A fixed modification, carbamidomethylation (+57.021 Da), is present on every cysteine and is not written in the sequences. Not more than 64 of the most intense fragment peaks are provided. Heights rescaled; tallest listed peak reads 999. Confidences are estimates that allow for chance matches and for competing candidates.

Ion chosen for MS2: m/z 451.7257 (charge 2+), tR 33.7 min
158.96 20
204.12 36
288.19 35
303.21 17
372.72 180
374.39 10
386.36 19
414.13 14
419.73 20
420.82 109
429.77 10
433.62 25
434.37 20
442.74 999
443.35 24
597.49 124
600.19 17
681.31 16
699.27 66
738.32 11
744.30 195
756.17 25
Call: GTFFM[Oxidation]VGK, 99%
PTMs: oxidation on M5
Elemental formula: C42H63N9O11S
Monoisotopic mass: 901.4368 Da
Precursor error: +0.1 ppm
Precursor neutral mass: 901.437 Da
Residues the ladder does not order: G1-T2, F3-M5
Assignments: 204.12 y2, 303.21 y3, 744.30 y6, 372.72 y6²⁺, 158.96 b2, 600.19 b5, 699.27 b6, 756.17 b7, 288.19 b3-H2O, 681.31 b6-H2O, 738.32 b7-H2O, 442.74 parent-H2O²⁺

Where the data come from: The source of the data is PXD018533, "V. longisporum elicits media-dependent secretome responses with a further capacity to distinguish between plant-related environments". Sample from Verticillium longisporum. The protein sample was treated with trypsin for digestion. The mass spectrometer used was LTQ Orbitrap Velos, with CID as the fragmentation method. Fragment m/z values are accurate only to about 0.5.